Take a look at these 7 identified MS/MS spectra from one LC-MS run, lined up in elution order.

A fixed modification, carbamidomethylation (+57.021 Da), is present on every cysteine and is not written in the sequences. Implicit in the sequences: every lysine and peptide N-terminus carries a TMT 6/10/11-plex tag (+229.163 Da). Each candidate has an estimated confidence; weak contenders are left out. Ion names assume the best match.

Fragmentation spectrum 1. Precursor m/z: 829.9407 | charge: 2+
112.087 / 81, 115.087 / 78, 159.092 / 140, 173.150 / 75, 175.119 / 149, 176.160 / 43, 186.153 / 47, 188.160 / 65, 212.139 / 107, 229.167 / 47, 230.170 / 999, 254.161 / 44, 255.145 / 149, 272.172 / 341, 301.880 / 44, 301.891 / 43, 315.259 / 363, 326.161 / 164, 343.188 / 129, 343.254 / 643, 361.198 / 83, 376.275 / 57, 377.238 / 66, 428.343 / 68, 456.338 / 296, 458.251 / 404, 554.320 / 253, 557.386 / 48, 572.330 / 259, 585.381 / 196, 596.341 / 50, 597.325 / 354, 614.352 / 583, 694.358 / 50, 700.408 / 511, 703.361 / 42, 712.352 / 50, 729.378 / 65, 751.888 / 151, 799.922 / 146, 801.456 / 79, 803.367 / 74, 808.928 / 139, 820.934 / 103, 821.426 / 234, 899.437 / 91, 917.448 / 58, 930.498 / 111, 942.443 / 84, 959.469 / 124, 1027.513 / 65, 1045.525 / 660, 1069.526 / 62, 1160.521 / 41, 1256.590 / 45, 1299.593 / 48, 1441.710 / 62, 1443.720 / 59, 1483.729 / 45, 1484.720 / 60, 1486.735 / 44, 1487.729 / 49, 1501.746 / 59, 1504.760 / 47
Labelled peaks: 175.119 is y1 +R | 272.172 is y2 +P | 614.352 is y4 +WR | 729.378 is y5 +D | 959.469 is y7 +TE | 343.254 is b1 +L | 456.338 is b2 +I | 585.381 is b3 +E | 700.408 is b4 +D | 801.456 is b5 +T | 930.498 is b6 +E | 1045.525 is b7 +D | 694.358 is b9^2 +WR | 254.161 is y2-H2O | 255.145 is y2-NH3 | 596.341 is y4-H2O | 597.325 is y4-NH3 | 712.352 is y5-NH3 | 942.443 is y7-NH3 | 1299.593 is y10-NH3 | 1027.513 is b7-H2O | 315.259 is a1 | 428.343 is a2 | 557.386 is a3 | 820.934 is p-H2O^2 | 821.426 is p-NH3^2 | 343.188 is int WR | 112.087 is immonium R-NH3 | 159.092 is immonium W | 230.170 is whole tag
Sequence: LIEDTEDWRPR [near certain]
Molecular formula: C70[13C]4H116N19[15N]O23
Mass error: +2.5 ppm
Share of listed intensity explained: 69%
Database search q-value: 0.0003
Species: Mus musculus

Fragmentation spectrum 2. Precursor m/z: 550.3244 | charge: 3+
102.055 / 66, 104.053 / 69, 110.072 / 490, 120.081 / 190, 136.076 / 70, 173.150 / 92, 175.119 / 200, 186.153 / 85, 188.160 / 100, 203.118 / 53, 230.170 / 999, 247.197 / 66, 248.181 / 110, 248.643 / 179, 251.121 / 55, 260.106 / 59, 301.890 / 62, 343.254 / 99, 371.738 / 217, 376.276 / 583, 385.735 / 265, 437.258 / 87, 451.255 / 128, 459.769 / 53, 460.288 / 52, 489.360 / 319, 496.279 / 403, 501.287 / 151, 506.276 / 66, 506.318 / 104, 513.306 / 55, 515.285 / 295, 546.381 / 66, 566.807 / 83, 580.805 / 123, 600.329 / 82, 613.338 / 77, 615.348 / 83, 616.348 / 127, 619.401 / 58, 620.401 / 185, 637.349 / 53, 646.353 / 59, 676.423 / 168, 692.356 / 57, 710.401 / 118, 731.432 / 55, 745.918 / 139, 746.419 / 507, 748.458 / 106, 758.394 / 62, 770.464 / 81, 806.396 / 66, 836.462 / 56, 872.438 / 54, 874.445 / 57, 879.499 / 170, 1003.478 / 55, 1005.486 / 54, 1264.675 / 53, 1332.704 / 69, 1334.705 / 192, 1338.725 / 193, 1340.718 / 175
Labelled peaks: 376.276 is y1 +K | 489.360 is y2 +I | 620.401 is y3 +M | 748.458 is y4 +Q | 731.432 is y4-NH3 | 104.053 is immonium M | 230.170 is whole tag
Sequence: QDMLALQMIK [very likely]
Molecular formula: C67[13C]8H131N15[15N]2O19S2
Mass error: +3.4 ppm
Share of listed intensity explained: 25%
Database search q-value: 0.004
Species: Mus musculus

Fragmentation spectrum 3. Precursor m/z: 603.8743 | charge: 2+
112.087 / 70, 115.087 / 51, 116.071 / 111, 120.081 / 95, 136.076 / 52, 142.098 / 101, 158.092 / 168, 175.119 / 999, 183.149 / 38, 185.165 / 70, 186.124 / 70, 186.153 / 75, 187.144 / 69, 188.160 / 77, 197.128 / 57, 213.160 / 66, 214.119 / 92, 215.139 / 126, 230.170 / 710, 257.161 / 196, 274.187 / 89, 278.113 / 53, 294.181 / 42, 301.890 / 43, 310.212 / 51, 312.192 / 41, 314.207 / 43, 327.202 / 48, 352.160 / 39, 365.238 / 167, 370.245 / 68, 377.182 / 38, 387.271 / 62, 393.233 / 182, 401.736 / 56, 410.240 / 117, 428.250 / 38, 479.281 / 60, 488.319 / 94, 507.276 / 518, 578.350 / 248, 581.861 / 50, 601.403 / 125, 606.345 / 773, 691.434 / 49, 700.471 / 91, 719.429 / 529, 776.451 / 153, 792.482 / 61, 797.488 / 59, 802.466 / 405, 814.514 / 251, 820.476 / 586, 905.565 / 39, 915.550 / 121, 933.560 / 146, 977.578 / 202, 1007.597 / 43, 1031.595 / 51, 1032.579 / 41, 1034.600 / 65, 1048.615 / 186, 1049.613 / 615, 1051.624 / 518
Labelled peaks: 175.119 is y1 +R | 274.187 is y2 +V | 387.271 is y3 +L | 488.319 is y4 +T | 601.403 is y5 +L | 700.471 is y6 +V | 814.514 is y7 +N | 393.233 is b1 +Y | 507.276 is b2 +N | 606.345 is b3 +V | 719.429 is b4 +L | 820.476 is b5 +T | 933.560 is b6 +L | 158.092 is y1-NH3 | 257.161 is y2-NH3 | 370.245 is y3-NH3 | 797.488 is y7-NH3 | 802.466 is b5-H2O | 915.550 is b6-H2O | 365.238 is a1 | 479.281 is a2 | 578.350 is a3 | 691.434 is a4 | 792.482 is a5 | 905.565 is a6 | 185.165 is int VL-CO | 186.124 is int NV-CO | 187.144 is int LT-CO | 197.128 is int LT-H2O | 213.160 is int VL | 214.119 is int NV | 215.139 is int LT | 314.207 is int VLT | 327.202 is int NVL | 428.250 is int NVLT | 112.087 is immonium R-NH3 | 136.076 is immonium Y | 230.170 is whole tag
Sequence: YNVLTLVR [near certain]
Molecular formula: C53[13C]4H96N13[15N]O14
Mass error: +0.5 ppm
Share of listed intensity explained: 72%
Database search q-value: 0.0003
Species: Mus musculus

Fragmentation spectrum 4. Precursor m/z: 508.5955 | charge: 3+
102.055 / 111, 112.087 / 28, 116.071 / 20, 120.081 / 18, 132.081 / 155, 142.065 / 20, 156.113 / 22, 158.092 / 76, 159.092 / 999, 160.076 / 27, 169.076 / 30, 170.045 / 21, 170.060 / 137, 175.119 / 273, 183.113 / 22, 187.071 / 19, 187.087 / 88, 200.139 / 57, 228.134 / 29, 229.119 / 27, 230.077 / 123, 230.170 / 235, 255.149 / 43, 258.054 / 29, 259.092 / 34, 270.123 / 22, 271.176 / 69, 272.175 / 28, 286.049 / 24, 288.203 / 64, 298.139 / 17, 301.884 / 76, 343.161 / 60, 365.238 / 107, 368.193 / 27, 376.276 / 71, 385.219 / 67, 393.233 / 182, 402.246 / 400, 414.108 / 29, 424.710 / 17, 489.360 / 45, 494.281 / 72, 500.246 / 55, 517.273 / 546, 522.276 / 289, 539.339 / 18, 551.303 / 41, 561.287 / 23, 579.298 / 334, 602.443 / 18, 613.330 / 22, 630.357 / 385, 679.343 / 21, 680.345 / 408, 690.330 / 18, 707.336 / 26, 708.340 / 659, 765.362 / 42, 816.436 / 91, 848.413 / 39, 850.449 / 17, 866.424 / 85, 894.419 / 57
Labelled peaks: 175.119 is y1 +R | 288.203 is y2 +L | 402.246 is y3 +N | 517.273 is y4 +D | 630.357 is y5 +L | 816.436 is y6 +W | 393.233 is b1 +Y | 522.276 is b2 +E | 579.298 is b3 +G | 708.340 is b4 +E | 894.419 is b5 +W | 158.092 is y1-NH3 | 271.176 is y2-NH3 | 385.219 is y3-NH3 | 500.246 is y4-NH3 | 613.330 is y5-NH3 | 561.287 is b3-H2O | 690.330 is b4-H2O | 365.238 is a1 | 494.281 is a2 | 551.303 is a3 | 680.345 is a4 | 866.424 is a5 | 187.071 is int EG | 200.139 is int NL-CO | 228.134 is int NL | 229.119 is int LD | 230.077 is int DN | 343.161 is int LDN | 102.055 is immonium E | 112.087 is immonium R-NH3 | 159.092 is immonium W | 230.170 is whole tag
Sequence: YEGEWLDNLR [near certain]
Molecular formula: C66[13C]4H103N16[15N]O21
Mass error: +1.8 ppm
Share of listed intensity explained: 83%
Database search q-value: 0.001
Species: Mus musculus

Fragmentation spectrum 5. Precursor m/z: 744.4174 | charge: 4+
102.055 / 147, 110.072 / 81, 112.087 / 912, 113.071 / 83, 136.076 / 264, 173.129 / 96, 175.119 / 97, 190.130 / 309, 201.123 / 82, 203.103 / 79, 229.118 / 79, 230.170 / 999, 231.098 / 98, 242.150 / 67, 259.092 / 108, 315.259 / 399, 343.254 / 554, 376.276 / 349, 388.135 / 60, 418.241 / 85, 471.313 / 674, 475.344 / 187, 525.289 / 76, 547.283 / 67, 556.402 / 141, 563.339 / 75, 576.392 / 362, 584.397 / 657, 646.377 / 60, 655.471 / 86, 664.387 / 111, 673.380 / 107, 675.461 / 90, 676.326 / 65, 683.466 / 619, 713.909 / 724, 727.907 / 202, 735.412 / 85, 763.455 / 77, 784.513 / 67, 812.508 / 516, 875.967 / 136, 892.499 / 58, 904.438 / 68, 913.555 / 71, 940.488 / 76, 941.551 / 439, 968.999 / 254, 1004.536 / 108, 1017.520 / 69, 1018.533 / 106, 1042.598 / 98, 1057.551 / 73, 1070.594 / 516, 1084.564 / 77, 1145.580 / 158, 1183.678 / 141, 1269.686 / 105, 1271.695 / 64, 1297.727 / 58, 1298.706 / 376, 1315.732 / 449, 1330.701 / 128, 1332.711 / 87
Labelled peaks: 376.276 is y1 +K | 475.344 is y2 +V | 576.392 is y3 +T | 675.461 is y4 +V | 563.339 is b3 +SVF | 664.387 is b4 +T | 763.455 is b5 +V | 892.499 is b6 +E | 875.967 is b12^2 | 940.488 is b13^2 +E | 968.999 is b14^2 +G | 1018.533 is b15^2 +V | 646.377 is b4-H2O | 102.055 is immonium E | 136.076 is immonium Y | 230.170 is whole tag
Sequence: SVFTVEGAEKEDEGVYTVTVK [very likely]
Molecular formula: C125[13C]12H219N26[15N]3O43
Mass error: +8.4 ppm
Share of listed intensity explained: 24%
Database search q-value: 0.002
Species: Mus musculus

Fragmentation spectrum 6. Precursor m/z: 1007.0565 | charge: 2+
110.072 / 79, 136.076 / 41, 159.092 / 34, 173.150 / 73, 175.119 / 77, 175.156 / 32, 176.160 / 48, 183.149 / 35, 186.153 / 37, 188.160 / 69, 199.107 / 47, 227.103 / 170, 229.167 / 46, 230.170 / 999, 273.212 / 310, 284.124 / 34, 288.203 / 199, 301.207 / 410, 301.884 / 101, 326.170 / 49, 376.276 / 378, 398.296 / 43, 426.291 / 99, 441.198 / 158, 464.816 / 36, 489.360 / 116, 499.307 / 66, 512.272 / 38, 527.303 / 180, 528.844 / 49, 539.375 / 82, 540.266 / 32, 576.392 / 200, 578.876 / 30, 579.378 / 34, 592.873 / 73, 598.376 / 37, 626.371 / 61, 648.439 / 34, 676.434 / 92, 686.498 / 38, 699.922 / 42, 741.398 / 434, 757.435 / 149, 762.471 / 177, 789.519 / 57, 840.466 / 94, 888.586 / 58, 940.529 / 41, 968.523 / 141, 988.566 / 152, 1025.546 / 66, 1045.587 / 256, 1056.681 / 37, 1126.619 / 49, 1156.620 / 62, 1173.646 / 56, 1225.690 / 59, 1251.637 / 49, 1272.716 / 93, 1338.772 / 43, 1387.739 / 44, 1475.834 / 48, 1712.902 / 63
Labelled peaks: 376.276 is y1 +K | 489.360 is y2 +L | 576.392 is y3 +S | 762.471 is y4 +W | 988.566 is y6 +PE | 1045.587 is y7 +G | 1173.646 is y8 +Q | 1272.716 is y9 +V | 1387.739 is y10 +D | 1712.902 is y13 +PEV | 301.207 is b1 +A | 527.303 is b3 +PE | 626.371 is b4 +V | 741.398 is b5 +D | 840.466 is b6 +V | 968.523 is b7 +Q | 1025.546 is b8 +G | 1251.637 is b10 +PE | 1156.620 is y8-NH3 | 273.212 is a1 | 499.307 is a3 | 598.376 is a4 | 940.529 is a7 | 199.107 is int PE-CO | 227.103 is int PE | 284.124 is int GPE | 326.170 is int PEV | 441.198 is int PEVD | 540.266 is int PEVDV | 159.092 is immonium W | 230.170 is whole tag
Sequence: APEVDVQGPEWSLK [near certain]
Molecular formula: C86[13C]8H147N19[15N]2O27
Mass error: +0.0 ppm
Share of listed intensity explained: 71%
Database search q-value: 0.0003
Species: Mus musculus

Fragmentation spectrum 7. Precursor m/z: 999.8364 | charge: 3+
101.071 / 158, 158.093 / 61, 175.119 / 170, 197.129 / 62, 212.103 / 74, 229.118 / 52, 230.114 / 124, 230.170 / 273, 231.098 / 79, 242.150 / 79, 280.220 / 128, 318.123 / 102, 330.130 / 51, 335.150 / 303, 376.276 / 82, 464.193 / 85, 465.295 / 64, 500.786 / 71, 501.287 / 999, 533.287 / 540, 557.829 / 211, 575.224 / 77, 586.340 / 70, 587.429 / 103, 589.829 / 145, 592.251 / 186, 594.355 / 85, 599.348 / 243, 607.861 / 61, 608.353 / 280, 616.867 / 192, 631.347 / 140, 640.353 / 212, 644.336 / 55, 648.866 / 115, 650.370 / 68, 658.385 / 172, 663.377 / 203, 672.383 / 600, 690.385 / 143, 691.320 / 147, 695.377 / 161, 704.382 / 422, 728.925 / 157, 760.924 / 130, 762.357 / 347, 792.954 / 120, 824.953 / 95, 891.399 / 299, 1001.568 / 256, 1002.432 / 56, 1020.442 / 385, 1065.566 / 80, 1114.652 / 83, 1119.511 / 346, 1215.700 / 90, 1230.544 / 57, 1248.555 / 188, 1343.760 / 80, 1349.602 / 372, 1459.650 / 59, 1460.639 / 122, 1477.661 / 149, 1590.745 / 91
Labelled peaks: 175.119 is y1 +R | 335.150 is y2 +C | 464.193 is y3 +E | 592.251 is y4 +Q | 691.320 is y5 +V | 762.357 is y6 +A | 891.399 is y7 +E | 1020.442 is y8 +E | 1119.511 is y9 +V | 1248.555 is y10 +E | 1349.602 is y11 +T | 1477.661 is y12 +Q | 1590.745 is y13 +L | 587.429 is b1 +K | 1065.566 is b5 | 533.287 is b5^2 | 589.829 is b6^2 +L | 640.353 is b7^2 +T | 704.382 is b8^2 +Q | 760.924 is b9^2 +L | 824.953 is b10^2 +Q | 158.093 is y1-NH3 | 318.123 is y2-NH3 | 575.224 is y4-NH3 | 1002.432 is y8-H2O | 1230.544 is y10-H2O | 1459.650 is y12-H2O | 1460.639 is y12-NH3 | 1001.568 is b5-CH4SO | 1114.652 is b6-CH4SO | 1215.700 is b7-CH4SO | 631.347 is b7-H2O^2 | 1343.760 is b8-CH4SO | 695.377 is b8-H2O^2 | 212.103 is int TQ-H2O | 229.118 is int DL | 230.114 is int TQ | 231.098 is int TE | 242.150 is int QL | 330.130 is int EEA | 101.071 is immonium Q | 230.170 is whole tag
Sequence: KM(ox)ESDLTQLQTEVEEAVQECR [near certain]
Molecular formula: C118[13C]8H211N31[15N]2O46S2
Mass error: +1.2 ppm
Share of listed intensity explained: 63%
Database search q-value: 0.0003
Species: Mus musculus

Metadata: The biological material was derived from Mus musculus. Sample details: material: heart; mixed conditions: sexes and strains or genotypes in one TMT set; fraction: 3. Proteolysis: trypsin. Spectra from Q Exactive HF, fragmentation method HCD.